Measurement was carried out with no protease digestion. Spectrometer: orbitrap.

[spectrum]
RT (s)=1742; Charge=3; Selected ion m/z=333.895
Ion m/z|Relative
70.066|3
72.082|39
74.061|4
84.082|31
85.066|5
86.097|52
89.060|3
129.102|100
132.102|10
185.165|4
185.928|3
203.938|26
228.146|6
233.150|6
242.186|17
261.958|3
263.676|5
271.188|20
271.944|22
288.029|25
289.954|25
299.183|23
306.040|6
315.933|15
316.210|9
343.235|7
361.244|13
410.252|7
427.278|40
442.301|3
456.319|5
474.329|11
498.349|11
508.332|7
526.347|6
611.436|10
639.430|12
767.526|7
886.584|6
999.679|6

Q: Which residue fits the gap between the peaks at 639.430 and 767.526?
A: Measured gap 128.096 versus residue mass 128.095: a match to lysine (K).

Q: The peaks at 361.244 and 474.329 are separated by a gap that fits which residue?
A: Gap: 113.085 | Match: leucine or isoleucine (L/I) | Residue mass: 113.084

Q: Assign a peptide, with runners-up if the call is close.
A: {"RAAKVIKTL": "99%"}

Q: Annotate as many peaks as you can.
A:
72.08 → Imm-V
74.06 → Imm-T
84.08 → Imm-K-NH3
86.10 → Imm-L/I
132.10 → y(1)
228.15 → b(2)
233.15 → y(2)
242.19 → int IK
263.68 → b(5)^2
271.19 → a(3)
299.18 → b(3)
343.24 → y(3)-H2O
361.24 → y(3)
410.25 → b(4)-NH3
427.28 → b(4)
442.30 → int VIKT
456.32 → y(4)-H2O
474.33 → y(4)
498.35 → a(5)
508.33 → b(5)-H2O
526.35 → b(5)
611.44 → a(6)
639.43 → b(6)
767.53 → b(7)

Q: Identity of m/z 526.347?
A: m/z 526.347 = b(5); the first 5 residues (RAAKV), charge 1+.

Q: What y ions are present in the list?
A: y1, y2, y3 and y4.

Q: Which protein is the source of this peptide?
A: Syntaxin-binding protein 1 (STXBP1, P61764), residues 122 to 130.